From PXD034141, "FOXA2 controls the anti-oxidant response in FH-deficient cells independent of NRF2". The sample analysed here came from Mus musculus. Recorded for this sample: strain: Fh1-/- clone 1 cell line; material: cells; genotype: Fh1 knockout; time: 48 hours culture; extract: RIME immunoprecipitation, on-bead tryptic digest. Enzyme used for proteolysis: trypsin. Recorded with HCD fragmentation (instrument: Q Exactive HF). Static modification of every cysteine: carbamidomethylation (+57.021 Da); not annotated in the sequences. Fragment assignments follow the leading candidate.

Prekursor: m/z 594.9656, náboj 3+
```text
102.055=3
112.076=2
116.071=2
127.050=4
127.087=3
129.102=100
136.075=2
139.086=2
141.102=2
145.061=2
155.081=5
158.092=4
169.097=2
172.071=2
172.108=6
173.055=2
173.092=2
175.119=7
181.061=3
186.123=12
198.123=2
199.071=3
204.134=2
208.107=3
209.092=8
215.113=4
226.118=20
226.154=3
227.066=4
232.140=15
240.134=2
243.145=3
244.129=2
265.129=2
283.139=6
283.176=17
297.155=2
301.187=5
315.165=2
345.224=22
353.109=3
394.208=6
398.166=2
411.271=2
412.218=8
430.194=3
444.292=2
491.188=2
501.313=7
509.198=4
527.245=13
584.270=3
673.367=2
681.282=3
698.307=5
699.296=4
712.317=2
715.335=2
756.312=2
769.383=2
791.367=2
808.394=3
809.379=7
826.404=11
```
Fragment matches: 102.055: immonium E, 158.092: y1-NH3, 175.119: y1, 215.113: y2-NH3, 232.140: y2, 584.270: b5-NH3, 712.317: b7-NH3, 808.394: b8-H2O, 809.379: b8-NH3, 826.404: b8
Candidate peptides:
#1 SREDLAGPDIGASPQGGR (unlikely, 30%)
#2 other (likely, 70%)
Measured neutral mass: 1781.875 Da